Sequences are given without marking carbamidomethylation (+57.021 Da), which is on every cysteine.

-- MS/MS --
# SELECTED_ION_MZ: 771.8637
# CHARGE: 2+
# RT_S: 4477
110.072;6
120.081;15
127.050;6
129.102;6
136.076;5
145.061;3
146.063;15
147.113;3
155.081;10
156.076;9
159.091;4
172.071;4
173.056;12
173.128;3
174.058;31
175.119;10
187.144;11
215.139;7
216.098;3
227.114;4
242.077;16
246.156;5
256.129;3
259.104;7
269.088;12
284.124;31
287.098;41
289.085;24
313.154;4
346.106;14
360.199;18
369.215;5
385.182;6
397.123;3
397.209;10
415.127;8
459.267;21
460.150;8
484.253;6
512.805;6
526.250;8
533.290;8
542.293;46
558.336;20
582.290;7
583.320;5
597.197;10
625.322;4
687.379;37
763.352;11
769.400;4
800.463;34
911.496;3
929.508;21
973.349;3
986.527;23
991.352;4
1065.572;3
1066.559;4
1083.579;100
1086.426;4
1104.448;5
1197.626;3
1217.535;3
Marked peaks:
mz,ion
175.119,y1
246.156,y2
360.199,y3
459.267,y4
558.336,y5
687.379,y6
800.463,y7
929.508,y8
986.527,y9
1083.579,y10
542.293,y10^2
1197.626,y11
174.058,b1
289.085,b2
346.106,b3
460.150,b4
911.496,y8-H2O
1065.572,y10-H2O
1066.559,y10-NH3
533.290,y10-H2O^2
597.197,b6-NH3
146.063,a1
763.352,precursor-NH3^2
145.061,internal DG-CO
155.081,internal PG
172.071,internal GN
173.056,internal DG
284.124,internal PGE
287.098,internal DGN
397.209,internal PGEI
526.250,internal PGEIE
625.322,internal PGEIEV
Proposed peptide: (+42.01)-MDGNPGEIEVVNAR (prob. 99%)
Mods: acetylation on the N-terminus
Cleavages seen: 13 of 13
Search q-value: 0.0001
Protein's organism: Giardia intestinalis
Order not fixed by the main ion series: none

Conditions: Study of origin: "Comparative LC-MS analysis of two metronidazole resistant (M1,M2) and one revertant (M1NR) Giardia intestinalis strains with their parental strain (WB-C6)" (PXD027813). Source species: Giardia lamblia ATCC 50803. Conditions of this sample: material: trophozoite cells; medium: TYI-S-33; strain: WB-C6; genotype: parental, metronidazole sensitive. Proteins were cut into peptides with trypsin. The measurements used Q Exactive Plus as the mass spectrometer and HCD for fragmentation.